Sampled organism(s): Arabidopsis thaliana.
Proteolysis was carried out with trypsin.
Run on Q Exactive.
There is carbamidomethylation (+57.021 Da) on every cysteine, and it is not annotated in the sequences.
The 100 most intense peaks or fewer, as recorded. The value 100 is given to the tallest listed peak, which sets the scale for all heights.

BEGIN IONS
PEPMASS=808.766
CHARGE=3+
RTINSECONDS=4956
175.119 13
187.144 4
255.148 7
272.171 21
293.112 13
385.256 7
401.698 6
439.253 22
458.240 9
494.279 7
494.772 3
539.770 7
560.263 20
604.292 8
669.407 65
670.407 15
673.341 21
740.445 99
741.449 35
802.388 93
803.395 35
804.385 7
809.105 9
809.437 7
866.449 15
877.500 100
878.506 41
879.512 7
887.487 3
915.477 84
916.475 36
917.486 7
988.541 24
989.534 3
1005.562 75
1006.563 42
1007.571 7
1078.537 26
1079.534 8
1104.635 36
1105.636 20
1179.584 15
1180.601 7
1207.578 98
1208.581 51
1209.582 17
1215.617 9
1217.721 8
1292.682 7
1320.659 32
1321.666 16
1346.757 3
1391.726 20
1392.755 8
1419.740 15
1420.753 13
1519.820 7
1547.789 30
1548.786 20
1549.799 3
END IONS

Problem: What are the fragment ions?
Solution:
* 175.119 = y1
* 272.171 = y2
* 385.256 = y3
* 669.407 = y6
* 740.445 = y7
* 877.500 = y8
* 439.253 = y8++
* 1005.562 = y9
* 1104.635 = y10
* 1217.721 = y11
* 1346.757 = y12
* 560.263 = b5
* 673.341 = b6
* 802.388 = b7
* 401.698 = b7++
* 915.477 = b8
* 458.240 = b8++
* 1078.537 = b9
* 539.770 = b9++
* 1207.578 = b10
* 604.292 = b10++
* 1320.659 = b11
* 1419.740 = b12
* 1547.789 = b13
* 255.148 = y2-NH3
* 988.541 = y9-NH3
* 494.772 = y9-NH3++
* 1179.584 = a10
* 293.112 = int. YE
* 670.407 = y6 13C
* 741.449 = y7 13C
* 803.395 = b7 13C
* 878.506 = y8 13C
* 879.512 = y8 13C2
* 916.475 = b8 13C
* 917.486 = b8 13C2
* 1006.563 = y9 13C
* 1007.571 = y9 13C2
* 1079.534 = b9 13C
* 1105.636 = y10 13C
* 1208.581 = b10 13C
* 1209.582 = b10 13C2
* 1321.666 = b11 13C
* 1420.753 = b12 13C
* 1548.786 = b13 13C
* 1549.799 = b13 13C2

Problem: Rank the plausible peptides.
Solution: RGCSVIELYELVQHAGNILPR (very strong)

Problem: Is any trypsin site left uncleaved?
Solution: 1 found, after R1.

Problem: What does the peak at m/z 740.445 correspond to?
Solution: Ion: y7. m/z: 740.445. Corresponds to the last 7 residues (AGNILPR), charge 1+.

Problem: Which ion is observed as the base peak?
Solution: That's y8 at m/z 877.500, in other words the last 8 residues (HAGNILPR), charge 1+.

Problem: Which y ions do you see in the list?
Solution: y1, y2, y3, y6, y7, y8, y9, y10, y11 and y12.